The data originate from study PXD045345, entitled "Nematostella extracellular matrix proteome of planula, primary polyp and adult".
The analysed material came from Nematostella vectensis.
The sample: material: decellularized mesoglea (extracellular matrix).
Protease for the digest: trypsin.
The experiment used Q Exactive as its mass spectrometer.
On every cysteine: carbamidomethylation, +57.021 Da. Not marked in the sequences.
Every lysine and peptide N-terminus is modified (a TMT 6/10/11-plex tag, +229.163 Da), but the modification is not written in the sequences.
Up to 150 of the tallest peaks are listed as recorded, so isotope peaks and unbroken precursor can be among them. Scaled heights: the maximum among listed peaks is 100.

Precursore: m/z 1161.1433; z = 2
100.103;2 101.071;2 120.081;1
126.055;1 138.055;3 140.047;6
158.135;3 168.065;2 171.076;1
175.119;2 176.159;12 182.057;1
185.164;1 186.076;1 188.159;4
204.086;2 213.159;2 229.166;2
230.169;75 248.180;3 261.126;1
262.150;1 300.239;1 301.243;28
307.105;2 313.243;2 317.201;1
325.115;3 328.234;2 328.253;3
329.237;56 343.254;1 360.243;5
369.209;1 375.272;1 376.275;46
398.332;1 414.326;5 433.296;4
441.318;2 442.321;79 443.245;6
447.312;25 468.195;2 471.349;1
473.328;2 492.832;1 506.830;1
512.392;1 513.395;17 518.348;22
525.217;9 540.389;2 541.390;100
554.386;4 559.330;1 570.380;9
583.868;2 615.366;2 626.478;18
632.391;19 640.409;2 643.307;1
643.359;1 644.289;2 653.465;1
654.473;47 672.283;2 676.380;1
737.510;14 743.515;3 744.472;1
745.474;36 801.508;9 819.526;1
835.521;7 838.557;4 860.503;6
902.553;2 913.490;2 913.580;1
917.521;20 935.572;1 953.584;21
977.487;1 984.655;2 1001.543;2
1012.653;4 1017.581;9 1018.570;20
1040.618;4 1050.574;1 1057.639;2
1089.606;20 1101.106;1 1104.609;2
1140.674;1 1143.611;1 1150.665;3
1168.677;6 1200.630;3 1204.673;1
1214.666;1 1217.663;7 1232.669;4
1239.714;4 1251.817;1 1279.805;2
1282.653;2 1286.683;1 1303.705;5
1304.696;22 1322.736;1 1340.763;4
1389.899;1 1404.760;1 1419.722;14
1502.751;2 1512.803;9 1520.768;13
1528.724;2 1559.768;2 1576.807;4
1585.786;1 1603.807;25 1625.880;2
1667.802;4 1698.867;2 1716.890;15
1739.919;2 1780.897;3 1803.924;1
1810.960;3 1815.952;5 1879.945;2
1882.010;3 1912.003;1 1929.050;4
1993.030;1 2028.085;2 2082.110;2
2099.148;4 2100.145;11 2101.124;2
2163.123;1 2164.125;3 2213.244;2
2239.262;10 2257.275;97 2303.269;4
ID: VLVIM[Oxidation]TDSQATGDLNAAK (prob. 99%)
Molecular formula: C94[13C]8H175N23[15N]2O33S
Calculated mass: 2320.2714 Da
Mass error: +0.3 ppm
Share of listed intensity explained: 74%
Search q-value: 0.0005
Stretches of unproven order: none
Marked peaks: 541.390: b3, 442.321: b2, 230.169: tag ion, 329.237: b1, 654.473: b4, 376.275: y1, 745.474: y5, 301.243: a1, 1603.807: y14-CH4SO, 447.312: y2, 1304.696: y11, 518.348: y3, 953.584: b7-CH4SO, 1089.606: y9, 917.521: y7, 1018.570: y8, 632.391: y4, 626.478: a4, 513.395: a3, 1716.890: y15-CH4SO, 1419.722: y12, 737.510: b5-CH4SO, 1520.768: y13, 801.508: b5, 1017.581: b7, 1512.803: b13-CH4SO, 1217.663: y10, 860.503: y6, 1168.677: b9-CH4SO, 1815.952: y16-CH4SO, 414.326: a2, 1303.705: b10, 1232.669: b9, 1929.050: y17-CH4SO, 1239.714: b10-CH4SO, 1040.618: b8-CH4SO, 838.557: b6-CH4SO, 1576.807: b13, 1340.763: b11-CH4SO, 1667.802: y14, 1780.897: y15, 1200.630: y10-NH3, 1882.010: b17-CH4SO, 1810.960: b16-CH4SO, 615.366: y4-NH3, 902.553: b6, 1001.543: y8-NH3, 213.159: int. LV, 1625.880: b14-CH4SO, 1104.609: b8, 1559.768: b13-NH3, 1879.945: y16, 1502.751: y13-H2O, 101.071: immonium Q, 1204.673: a9, 1993.030: y17, 1286.683: b10-NH3, 1404.760: b11, 185.164: int. LV-CO, 1803.924: b15, 261.126: int. IM[Oxidation], 1214.666: b9-H2O